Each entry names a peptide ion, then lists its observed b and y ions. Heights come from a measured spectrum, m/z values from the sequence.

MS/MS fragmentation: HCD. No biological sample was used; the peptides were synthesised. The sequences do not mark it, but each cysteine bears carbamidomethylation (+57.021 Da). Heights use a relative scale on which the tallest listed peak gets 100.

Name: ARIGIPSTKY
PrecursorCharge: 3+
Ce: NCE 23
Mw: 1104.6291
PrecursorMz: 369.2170
| mass/charge | Intensity | label |
| :-: | :-: | :-: |
| 182.081 | 3 | y1+ |
| 199.629 | 2 | b4++ |
| 228.146 | 2 | b2+ |
| 256.171 | 2 | b5++ |
| 298.158 | 100 | y5++ |
| 304.698 | 2 | b6++ |
| 310.176 | 4 | y2+ |
| 341.230 | 1 | b3+ |
| 398.251 | 50 | b4+ |
| 411.224 | 4 | y3+ |
| 462.785 | 1 | b9++ |
| 498.256 | 17 | y4+ |
| 511.335 | 64 | b5+ |
| 595.309 | 42 | y5+ |
| 708.393 | 1 | y6+ |
$$$$

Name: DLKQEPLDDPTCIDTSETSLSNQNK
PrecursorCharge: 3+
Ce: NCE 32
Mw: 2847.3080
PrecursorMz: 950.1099
| mass/charge | Intensity | label |
| :-: | :-: | :-: |
| 147.113 | 12 | y1+ |
| 229.118 | 9 | b2+ |
| 243.140 | 6 | b4++ |
| 261.156 | 31 | y2+ |
| 357.213 | 9 | b3+ |
| 389.214 | 13 | y3+ |
| 485.272 | 19 | b4+ |
| 503.257 | 48 | y4+ |
| 576.283 | 8 | b10++ |
| 590.289 | 100 | y5+ |
| 614.314 | 81 | b5+ |
| 626.806 | 9 | b11++ |
| 703.373 | 34 | y6+ |
| 706.822 | 8 | b12++ |
| 711.367 | 19 | b6+ |
| 790.405 | 62 | y7+ |
| 824.451 | 18 | b7+ |
| 871.401 | 11 | b15++ |
| 891.453 | 84 | y8+ |
| 897.912 | 10 | y16++ |
| 939.478 | 38 | b8+ |
| 1020.496 | 35 | y9+ |
| 1054.505 | 67 | b9+ |
| 1107.528 | 53 | y10+ |
| 1118.008 | 10 | y20++ |
| 1208.575 | 49 | y11+ |
| 1252.606 | 15 | b11+ |
| 1323.602 | 66 | y12+ |
| 1412.636 | 18 | b12+ |
| 1436.686 | 25 | y13+ |
| 1525.720 | 10 | b13+ |
| 1697.765 | 7 | y15+ |
$$$$

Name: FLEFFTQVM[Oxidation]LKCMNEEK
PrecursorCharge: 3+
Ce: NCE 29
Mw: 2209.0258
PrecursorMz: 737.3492
| mass/charge | Intensity | label |
| :-: | :-: | :-: |
| 147.113 | 28 | y1+ |
| 261.160 | 50 | b2+ |
| 276.155 | 11 | y2+ |
| 390.202 | 17 | b3+ |
| 537.271 | 9 | b4+ |
| 763.854 | 20 | y12++ |
| 837.388 | 41 | y13++ |
| 910.923 | 49 | y14++ |
| 975.444 | 100 | y15++ |
| 1031.986 | 20 | y16++ |
| 1297.595 | 10 | y10+ |
$$$$

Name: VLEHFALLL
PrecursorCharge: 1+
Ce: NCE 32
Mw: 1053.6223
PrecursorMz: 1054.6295
| mass/charge | Intensity | label |
| :-: | :-: | :-: |
| 213.160 | 3 | b2+ |
| 342.202 | 2 | b3+ |
| 479.261 | 48 | b4+ |
| 626.330 | 62 | b5+ |
| 697.367 | 100 | b6+ |
| 713.434 | 10 | y6+ |
| 810.451 | 70 | b7+ |
| 842.477 | 2 | y7+ |
| 923.535 | 26 | b8+ |
$$$$

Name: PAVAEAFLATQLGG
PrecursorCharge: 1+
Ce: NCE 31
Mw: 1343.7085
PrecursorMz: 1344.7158
| mass/charge | Intensity | label |
| :-: | :-: | :-: |
| 169.097 | 16 | b2+ |
| 268.166 | 32 | b3+ |
| 339.203 | 39 | b4+ |
| 468.245 | 49 | b5+ |
| 539.282 | 85 | b6+ |
| 686.351 | 100 | b7+ |
| 799.435 | 57 | b8+ |
| 870.472 | 44 | b9+ |
| 971.520 | 15 | b10+ |
| 1099.578 | 13 | b11+ |
| 1212.662 | 5 | b12+ |
$$$$

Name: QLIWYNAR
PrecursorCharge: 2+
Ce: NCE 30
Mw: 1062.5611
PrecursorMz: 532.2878
| mass/charge | Intensity | label |
| :-: | :-: | :-: |
| 175.119 | 6 | y1+ |
| 242.150 | 20 | b2+ |
| 246.156 | 3 | y2+ |
| 355.174 | 5 | y5++ |
| 355.234 | 9 | b3+ |
| 360.199 | 16 | y3+ |
| 411.716 | 2 | y6++ |
| 709.342 | 100 | y5+ |
| 822.426 | 75 | y6+ |
| 935.510 | 6 | y7+ |
$$$$

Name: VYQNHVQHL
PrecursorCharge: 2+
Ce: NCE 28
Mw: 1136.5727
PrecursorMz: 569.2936
| mass/charge | Intensity | label |
| :-: | :-: | :-: |
| 263.139 | 29 | b2+ |
| 269.161 | 47 | y2+ |
| 374.198 | 6 | y6++ |
| 391.198 | 11 | b3+ |
| 397.219 | 15 | y3+ |
| 438.228 | 34 | y7++ |
| 496.288 | 19 | y4+ |
| 503.746 | 55 | b8++ |
| 519.759 | 100 | y8++ |
| 633.347 | 25 | y5+ |
| 642.299 | 23 | b5+ |
| 741.368 | 21 | b6+ |
| 747.390 | 54 | y6+ |
| 869.426 | 55 | b7+ |
| 875.448 | 51 | y7+ |
| 1006.485 | 7 | b8+ |
| 1038.512 | 19 | y8+ |
$$$$

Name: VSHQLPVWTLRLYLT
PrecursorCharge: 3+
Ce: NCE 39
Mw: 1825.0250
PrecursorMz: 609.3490
| mass/charge | Intensity | label |
| :-: | :-: | :-: |
| 120.066 | 76 | y1+ |
| 187.108 | 1 | b2+ |
| 233.150 | 16 | y2+ |
| 283.158 | 3 | b5++ |
| 324.167 | 49 | b3+ |
| 331.685 | 20 | b6++ |
| 452.225 | 100 | b4+ |
| 565.309 | 84 | b5+ |
| 659.375 | 15 | b11++ |
| 662.362 | 11 | b6+ |
| 665.398 | 13 | y5+ |
| 715.917 | 4 | b12++ |
| 761.430 | 16 | b7+ |
| 778.482 | 27 | y6+ |
| 879.530 | 45 | y7+ |
| 947.510 | 3 | b8+ |
| 1065.609 | 29 | y8+ |
| 1164.678 | 2 | y9+ |
$$$$

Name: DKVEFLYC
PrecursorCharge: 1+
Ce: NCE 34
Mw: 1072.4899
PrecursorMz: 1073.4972
| mass/charge | Intensity | label |
| :-: | :-: | :-: |
| 179.048 | 52 | y1+ |
| 244.129 | 54 | b2+ |
| 342.112 | 100 | y2+ |
| 343.198 | 54 | b3+ |
| 455.196 | 13 | y3+ |
| 472.240 | 49 | b4+ |
| 602.264 | 8 | y4+ |
| 619.309 | 42 | b5+ |
| 732.393 | 37 | b6+ |
| 895.456 | 14 | b7+ |
| 958.470 | 6 | y7+ |
$$$$

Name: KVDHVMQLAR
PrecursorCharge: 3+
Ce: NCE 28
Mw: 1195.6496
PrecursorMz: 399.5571
| mass/charge | Intensity | label |
| :-: | :-: | :-: |
| 175.119 | 21 | y1+ |
| 228.171 | 1 | b2+ |
| 240.632 | 10 | b4++ |
| 244.153 | 2 | y4++ |
| 246.156 | 17 | y2+ |
| 290.166 | 13 | b5++ |
| 309.673 | 10 | y5++ |
| 343.198 | 2 | b3+ |
| 355.686 | 8 | b6++ |
| 359.240 | 39 | y3+ |
| 419.716 | 8 | b7++ |
| 427.737 | 20 | y7++ |
| 480.257 | 61 | b4+ |
| 485.250 | 24 | y8++ |
| 487.299 | 86 | y4+ |
| 534.785 | 46 | y9++ |
| 579.325 | 19 | b5+ |
| 618.339 | 100 | y5+ |
| 710.365 | 4 | b6+ |
| 717.408 | 18 | y6+ |
| 838.424 | 2 | b7+ |
| 854.466 | 2 | y7+ |
| 969.493 | 1 | y8+ |
$$$$

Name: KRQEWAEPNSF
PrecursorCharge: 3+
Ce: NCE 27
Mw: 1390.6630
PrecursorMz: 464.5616
| mass/charge | Intensity | label |
| :-: | :-: | :-: |
| 166.086 | 85 | y1+ |
| 253.118 | 35 | y2+ |
| 271.656 | 2 | b4++ |
| 285.203 | 1 | b2+ |
| 364.696 | 6 | b5++ |
| 367.161 | 1 | y3+ |
| 400.214 | 19 | b6++ |
| 464.735 | 100 | b7++ |
| 513.262 | 42 | b8++ |
| 542.305 | 7 | b4+ |
| 570.283 | 68 | b9++ |
| 613.799 | 35 | b10++ |
| 728.384 | 5 | b5+ |
| 799.421 | 12 | b6+ |
| 928.464 | 46 | b7+ |
$$$$